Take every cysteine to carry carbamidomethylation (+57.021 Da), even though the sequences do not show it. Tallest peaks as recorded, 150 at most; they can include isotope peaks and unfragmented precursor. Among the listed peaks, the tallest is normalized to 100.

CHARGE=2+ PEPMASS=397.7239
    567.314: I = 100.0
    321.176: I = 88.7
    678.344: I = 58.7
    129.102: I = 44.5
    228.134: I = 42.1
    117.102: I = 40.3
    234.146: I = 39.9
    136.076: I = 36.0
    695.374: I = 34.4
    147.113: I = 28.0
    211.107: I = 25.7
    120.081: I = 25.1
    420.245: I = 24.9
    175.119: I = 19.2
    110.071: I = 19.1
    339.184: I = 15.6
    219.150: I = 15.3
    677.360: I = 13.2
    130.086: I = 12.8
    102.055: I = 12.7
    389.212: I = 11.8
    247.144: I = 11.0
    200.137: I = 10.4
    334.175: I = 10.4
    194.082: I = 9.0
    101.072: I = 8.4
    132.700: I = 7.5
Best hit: VQFVSSK (confidence 99%)
Mods: none
Chemical formula: C36H59N9O11
Calculated mass: 793.4334 Da
Bond coverage: 6 of 6
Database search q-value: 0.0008
Species: Saccharomyces cerevisiae
Order taken from the database: none
Fragment ions:
  101.072 immonium Q
  120.081 immonium F
  129.102 y1-H2O
  130.086 y1-NH3
  147.113 y1
  200.137 a2
  211.107 b2-NH3
  219.150 int. FV-CO
  228.134 b2
  234.146 y2
  247.144 int. FV
  321.176 y3
  334.175 int. FVS
  339.184 y6-H2O^2+
  389.212 precursor-NH3^2+
  420.245 y4
  567.314 y5
  677.360 y6-H2O
  678.344 y6-NH3
  695.374 y6

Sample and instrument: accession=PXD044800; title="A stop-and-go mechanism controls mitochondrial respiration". The sample was prepared from Saccharomyces cerevisiae. Peptides were produced with trypsin as the protease. Note that the instrument was Orbitrap Exploris 480.